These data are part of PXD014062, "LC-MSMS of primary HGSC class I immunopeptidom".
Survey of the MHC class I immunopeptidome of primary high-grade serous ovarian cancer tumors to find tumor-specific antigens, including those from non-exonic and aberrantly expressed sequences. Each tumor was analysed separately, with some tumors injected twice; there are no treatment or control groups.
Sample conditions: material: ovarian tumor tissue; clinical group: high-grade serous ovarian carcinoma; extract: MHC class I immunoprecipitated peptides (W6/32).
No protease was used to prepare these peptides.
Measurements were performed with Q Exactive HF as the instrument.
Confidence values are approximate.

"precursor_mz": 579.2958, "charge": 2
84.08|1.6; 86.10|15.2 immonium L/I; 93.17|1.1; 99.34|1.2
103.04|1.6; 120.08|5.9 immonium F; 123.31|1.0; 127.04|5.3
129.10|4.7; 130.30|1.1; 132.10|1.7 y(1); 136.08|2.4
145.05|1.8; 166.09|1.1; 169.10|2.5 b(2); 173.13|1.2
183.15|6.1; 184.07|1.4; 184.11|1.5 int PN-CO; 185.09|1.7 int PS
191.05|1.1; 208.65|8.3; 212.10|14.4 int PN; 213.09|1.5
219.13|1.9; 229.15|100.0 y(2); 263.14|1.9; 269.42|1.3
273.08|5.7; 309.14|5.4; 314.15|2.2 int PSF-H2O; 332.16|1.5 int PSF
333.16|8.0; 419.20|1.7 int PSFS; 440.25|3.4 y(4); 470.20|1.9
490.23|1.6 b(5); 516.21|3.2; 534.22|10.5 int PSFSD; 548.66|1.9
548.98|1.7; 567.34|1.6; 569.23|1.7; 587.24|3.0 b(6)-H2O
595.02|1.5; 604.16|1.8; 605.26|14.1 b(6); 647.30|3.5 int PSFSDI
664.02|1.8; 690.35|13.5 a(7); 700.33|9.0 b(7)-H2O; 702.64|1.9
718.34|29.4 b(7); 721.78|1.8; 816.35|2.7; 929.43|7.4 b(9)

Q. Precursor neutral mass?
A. M = (m/z − 1.00728) × 2 = 1156.577 Da.

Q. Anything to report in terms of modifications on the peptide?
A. No, nothing to report.

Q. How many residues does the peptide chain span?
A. 11 residues.

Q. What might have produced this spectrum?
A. APSFSDIPNPI
Probability correct: 0.99